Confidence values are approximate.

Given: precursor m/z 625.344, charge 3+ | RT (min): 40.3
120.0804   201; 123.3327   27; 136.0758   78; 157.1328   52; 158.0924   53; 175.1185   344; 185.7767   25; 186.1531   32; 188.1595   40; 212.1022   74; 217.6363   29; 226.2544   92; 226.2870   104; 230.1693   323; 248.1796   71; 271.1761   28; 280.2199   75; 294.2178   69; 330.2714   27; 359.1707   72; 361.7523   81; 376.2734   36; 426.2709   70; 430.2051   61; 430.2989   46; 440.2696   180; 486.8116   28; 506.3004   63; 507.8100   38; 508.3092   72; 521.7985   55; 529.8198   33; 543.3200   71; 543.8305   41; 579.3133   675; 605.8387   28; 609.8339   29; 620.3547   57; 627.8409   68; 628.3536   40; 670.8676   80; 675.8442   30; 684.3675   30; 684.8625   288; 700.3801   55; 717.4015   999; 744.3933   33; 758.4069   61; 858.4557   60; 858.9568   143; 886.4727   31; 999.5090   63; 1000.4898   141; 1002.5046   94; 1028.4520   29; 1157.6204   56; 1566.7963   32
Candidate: (tmt)-K(tmt)YEYDPNFAIR
Estimated confidence: 99%
Modifications: a TMT 6/10/11-plex tag on the N-terminus and a TMT 6/10/11-plex tag on K1; Formula: C82[13C]8H134N18[15N]2O23; Monoisotopic mass: 1873.0140 Da; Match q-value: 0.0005; Protein match: 5'-nucleotidase domain-containing protein 3 (NT5DC3, Q86UY8); Protein positions: 138-148; Neutral mass: 1873.010 Da; Order taken from the database: Y2-E3, F8-I10
Labelled peaks: 175.1185 (y1); 620.3547 (y5); 717.4015 (y6); 294.2178 (b1++); 440.2696 (b3++); 521.7985 (b4++); 1157.6204 (b5); 579.3133 (b5++); 627.8409 (b6++); 684.8625 (b7++); 158.0924 (y1-NH3); 271.1761 (y2-NH3); 700.3801 (y6-NH3); 212.1022 (internal PN); 359.1707 (internal PNF); 430.2051 (internal PNFA); 120.0804 (F immonium); 136.0758 (Y immonium); 230.1693 (tag ion)

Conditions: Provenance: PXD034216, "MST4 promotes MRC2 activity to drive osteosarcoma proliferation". organism=Homo sapiens. Experimental condition: strain: SaOS-2; material: osteosarcoma cells; tmt mix: MST4 overexpression and empty vector control, three replicates each. Proteins were subjected to digestion with trypsin. Acquired on Orbitrap Fusion with HCD.